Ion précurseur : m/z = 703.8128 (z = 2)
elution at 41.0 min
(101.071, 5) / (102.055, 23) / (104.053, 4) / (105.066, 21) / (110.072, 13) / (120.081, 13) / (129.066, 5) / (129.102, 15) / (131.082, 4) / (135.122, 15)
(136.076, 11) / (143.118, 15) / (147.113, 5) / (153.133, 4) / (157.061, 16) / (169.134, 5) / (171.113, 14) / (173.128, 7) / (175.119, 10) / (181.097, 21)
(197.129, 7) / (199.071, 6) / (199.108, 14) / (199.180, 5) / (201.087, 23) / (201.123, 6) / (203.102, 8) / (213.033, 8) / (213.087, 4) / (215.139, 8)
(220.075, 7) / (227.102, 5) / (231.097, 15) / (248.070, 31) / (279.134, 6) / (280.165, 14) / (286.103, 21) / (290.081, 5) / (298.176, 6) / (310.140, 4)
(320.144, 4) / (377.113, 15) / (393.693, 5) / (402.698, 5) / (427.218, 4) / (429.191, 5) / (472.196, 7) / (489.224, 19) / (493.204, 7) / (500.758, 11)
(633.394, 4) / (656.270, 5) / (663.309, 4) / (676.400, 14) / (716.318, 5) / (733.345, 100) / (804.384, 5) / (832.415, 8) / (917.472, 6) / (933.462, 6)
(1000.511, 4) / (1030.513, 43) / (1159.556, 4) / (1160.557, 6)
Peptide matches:
* SC(cam)EPTVPFPC(cam)GR, probability 99%
PTMs: carbamidomethylation on C2 and carbamidomethylation on C10; Elemental formula: C59H91N17O19S2; Calculated monoisotopic mass: 1405.6119 Da; Explained intensity: 45%; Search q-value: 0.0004
Assigned peaks:
733.35	y6
1030.51	y9
248.07	b2
102.06	imm. E
489.22	y4
377.11	b3
280.17	int. PTV-H2O
120.08	imm. F
175.12	y1
832.42	y7
220.08	a2
472.20	y4-NH3
298.18	int. PTV
933.46	y8
1160.56	y10 M+1
656.27	b6-H2O
716.32	y6-NH3
427.22	int. EPTV
1159.56	y10

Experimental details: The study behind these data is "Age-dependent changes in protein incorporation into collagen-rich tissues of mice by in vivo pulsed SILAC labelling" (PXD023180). Sample organism: Mus musculus. Experimental condition: treatment: pulsed SILAC heavy lysine diet. For digestion, trypsin was used. Peptides were fragmented with HCD.